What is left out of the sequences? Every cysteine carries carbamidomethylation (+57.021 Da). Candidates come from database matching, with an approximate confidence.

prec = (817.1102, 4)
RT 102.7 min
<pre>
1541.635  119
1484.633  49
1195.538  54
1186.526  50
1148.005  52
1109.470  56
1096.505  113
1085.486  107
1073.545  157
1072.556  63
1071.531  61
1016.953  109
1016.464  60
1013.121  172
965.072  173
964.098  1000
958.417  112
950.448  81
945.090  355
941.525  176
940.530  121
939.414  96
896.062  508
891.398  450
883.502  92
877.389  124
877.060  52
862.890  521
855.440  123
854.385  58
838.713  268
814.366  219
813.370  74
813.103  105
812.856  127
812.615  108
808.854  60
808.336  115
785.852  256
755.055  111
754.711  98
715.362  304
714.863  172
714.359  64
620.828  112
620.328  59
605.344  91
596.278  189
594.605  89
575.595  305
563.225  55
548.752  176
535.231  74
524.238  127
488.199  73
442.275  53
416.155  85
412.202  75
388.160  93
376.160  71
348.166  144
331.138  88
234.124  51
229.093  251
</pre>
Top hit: GGNFGFGDSRGGGGNFGPGPGSNFRGGSDGYGSGR
Confidence: 0.90
PTMs: none | Bond coverage: 12 of 34 | Residues the ladder does not order: G1-N3, S9-G12, G13-F16, P20-D29, G30-R35
Matched peaks: b3 at 229.093; a4 at 348.166; b4 at 376.160; b5-17 at 416.155; y16^3+ at 524.238; b6-17 at 563.225; y18^3+ at 575.595; y19^3+ at 594.605; y6 at 596.278; y16^2+ at 785.852; parent-18^4+ at 812.615; parent-17^4+ at 812.856; parent-17^4+ isotope at 813.103; y17^2+ at 814.366; y27^3+ at 838.713; y18-17^2+ at 854.385; y18^2+ at 862.890; y28^3+ at 877.060; y28^3+ isotope at 877.389; y19^2+ at 891.398; y29^3+ at 896.062; y30^3+ at 945.090; y32^3+ at 1013.121; b12 at 1109.470; b16 at 1484.633; b17 at 1541.635

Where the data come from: Species in the dataset: Homo sapiens and Mus musculus. Proteolytic enzyme: trypsin. Analysis was carried out on Q Exactive.